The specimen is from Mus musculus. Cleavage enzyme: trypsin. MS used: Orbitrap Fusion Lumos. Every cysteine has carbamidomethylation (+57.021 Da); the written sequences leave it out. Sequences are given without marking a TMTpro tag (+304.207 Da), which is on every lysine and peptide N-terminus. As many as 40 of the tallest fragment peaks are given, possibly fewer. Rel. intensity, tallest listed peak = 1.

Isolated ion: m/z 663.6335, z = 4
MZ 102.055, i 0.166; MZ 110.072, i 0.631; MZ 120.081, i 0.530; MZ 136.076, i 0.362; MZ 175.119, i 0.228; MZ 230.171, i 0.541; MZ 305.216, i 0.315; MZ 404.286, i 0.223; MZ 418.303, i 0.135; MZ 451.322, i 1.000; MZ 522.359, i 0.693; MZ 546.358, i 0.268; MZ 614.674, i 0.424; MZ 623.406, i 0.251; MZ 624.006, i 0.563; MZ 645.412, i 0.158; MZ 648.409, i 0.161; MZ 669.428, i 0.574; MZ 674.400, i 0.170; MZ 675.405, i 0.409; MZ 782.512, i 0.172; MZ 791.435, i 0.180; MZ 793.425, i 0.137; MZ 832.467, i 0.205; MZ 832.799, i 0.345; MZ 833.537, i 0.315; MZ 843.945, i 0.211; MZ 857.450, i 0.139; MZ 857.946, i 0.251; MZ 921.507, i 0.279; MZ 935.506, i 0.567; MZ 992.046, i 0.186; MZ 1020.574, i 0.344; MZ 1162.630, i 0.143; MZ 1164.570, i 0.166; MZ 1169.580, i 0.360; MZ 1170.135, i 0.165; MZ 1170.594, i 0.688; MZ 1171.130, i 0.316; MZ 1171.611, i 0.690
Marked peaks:
451.322: y1 +K
522.359: y2 +A
669.428: y3 +F
782.512: y4 +L
843.945: y11^2
404.286: b1 +V
935.506: b10^2
624.006: b10^3
992.046: b11^2 +L
102.055: immonium E
120.081: immonium F
305.216: tag ion
Best hit: VKEDRFENNELFAK (0.90)
Chemical formula: C101[13C]21H194N24[15N]6O34
Calculated mass: 2650.4900 Da
Bonds covered: 6 of 13
Protein match: Protein diaphanous homolog 1 (Diaph1, O08808)
Species: Mus musculus
Observed mass: 2650.505 Da